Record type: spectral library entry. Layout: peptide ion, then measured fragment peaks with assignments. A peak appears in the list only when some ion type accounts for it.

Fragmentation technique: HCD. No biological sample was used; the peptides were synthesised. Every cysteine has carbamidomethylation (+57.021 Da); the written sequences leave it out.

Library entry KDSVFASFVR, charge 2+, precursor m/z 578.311
120.081: 0.42 = immonium F
158.093: 0.07 = y1-NH3
175.119: 0.56 = y1
207.113: 0.09 = internal SF-CO
219.148: 0.10 = internal VF-CO
226.119: 0.21 = b2-H2O
227.101: 0.12 = b2-NH3
235.107: 0.07 = internal SF
244.129: 0.23 = b2
247.144: 0.06 = internal VF
257.161: 0.08 = y2-NH3
288.133: 0.08 = internal FAS-H2O
306.144: 0.07 = internal FAS
314.135: 0.06 = b3-NH3
334.176: 0.06 = internal SVF
508.287: 0.19 = y4
726.393: 1.00 = y6
825.460: 0.25 = y7
912.494: 0.78 = y8
1009.517: 0.09 = y9-H2O
1027.520: 0.78 = y9
Confidence: 99%

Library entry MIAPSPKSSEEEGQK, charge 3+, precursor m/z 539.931
129.102: 0.66 = y1-H2O
130.086: 0.15 = y1-NH3
141.102: 0.09 = internal AP-CO
147.113: 0.15 = y1
157.097: 0.12 = internal PS-CO
167.082: 0.05 = internal PS-H2O
169.097: 0.09 = internal AP
185.092: 0.10 = internal PS
217.137: 1.00 = a2
226.155: 0.21 = internal PK
245.132: 0.20 = b2
256.129: 0.05 = internal APS
258.144: 0.06 = y2-NH3
313.187: 0.04 = internal SPK
332.193: 0.11 = y3
461.235: 0.07 = y4
511.244: 0.08 = y9(2+)
559.770: 0.24 = y10(2+)
590.276: 0.05 = y5
603.287: 0.10 = y11(2+)
651.814: 0.07 = y12(2+)
687.331: 0.09 = y13(2+)
806.353: 0.08 = y7
893.385: 0.28 = y8
1021.476: 0.06 = y9
1118.531: 0.13 = y10
1205.575: 0.05 = y11
Confidence: 99%

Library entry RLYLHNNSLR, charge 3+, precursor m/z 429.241
110.071: 1.00 = immonium H
112.086: 0.13 = immonium R-NH3
136.076: 0.45 = immonium Y
158.092: 0.13 = y1-NH3
175.119: 0.48 = y1
253.165: 0.06 = b2-NH3
270.192: 0.09 = b2
375.236: 0.12 = y3
405.261: 0.13 = a3
416.225: 0.20 = b3-NH3
433.257: 0.30 = b3
472.251: 0.06 = y4-NH3
489.282: 0.15 = y4
518.345: 0.63 = a4
546.340: 0.43 = b4
586.293: 0.13 = y5-NH3
603.321: 0.35 = y5
740.381: 0.07 = y6
Confidence: 99%